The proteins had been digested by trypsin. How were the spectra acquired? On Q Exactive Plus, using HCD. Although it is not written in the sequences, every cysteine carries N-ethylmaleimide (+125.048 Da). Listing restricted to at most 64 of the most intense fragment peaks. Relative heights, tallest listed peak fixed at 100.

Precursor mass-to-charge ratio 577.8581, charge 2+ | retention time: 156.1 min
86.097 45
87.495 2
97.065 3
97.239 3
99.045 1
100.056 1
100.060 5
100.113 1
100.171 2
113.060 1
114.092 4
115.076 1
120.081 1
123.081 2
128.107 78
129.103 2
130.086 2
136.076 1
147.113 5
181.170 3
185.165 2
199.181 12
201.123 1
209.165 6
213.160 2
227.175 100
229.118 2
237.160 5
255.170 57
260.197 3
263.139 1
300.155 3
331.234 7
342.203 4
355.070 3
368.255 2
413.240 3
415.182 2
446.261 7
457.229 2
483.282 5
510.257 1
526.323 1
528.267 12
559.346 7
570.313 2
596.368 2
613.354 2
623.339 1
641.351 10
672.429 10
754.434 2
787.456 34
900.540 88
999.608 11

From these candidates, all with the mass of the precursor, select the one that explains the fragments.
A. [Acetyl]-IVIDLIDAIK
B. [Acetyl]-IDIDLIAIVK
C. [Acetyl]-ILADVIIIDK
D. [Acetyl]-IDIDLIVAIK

A, i.e. [Acetyl]-IVIDLIDAIK. Totals of matched b and y ions: 13 for A, 2 for B, 2 for C and 4 for D.

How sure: fairly high
Peak labels:
- y1, 147.113
- y2, 260.197
- y3, 331.234
- y4, 446.261
- y5, 559.346
- y6, 672.429
- y7, 787.456
- y8, 900.540
- y9, 999.608
- b2, 255.170
- b3, 368.255
- b4, 483.282
- b5, 596.368
- y1-H2O, 129.103
- y1-NH3, 130.086
- b2-H2O, 237.160
- a1, 128.107
- a2, 227.175
- internal VI-CO, 185.165
- internal ID-CO, 201.123
- internal VI, 213.160
- internal ID, 229.118
- internal IDA, 300.155
- internal IDL, 342.203
- internal LIDA, 413.240
- internal DLID, 457.229
- imm L/I, 86.097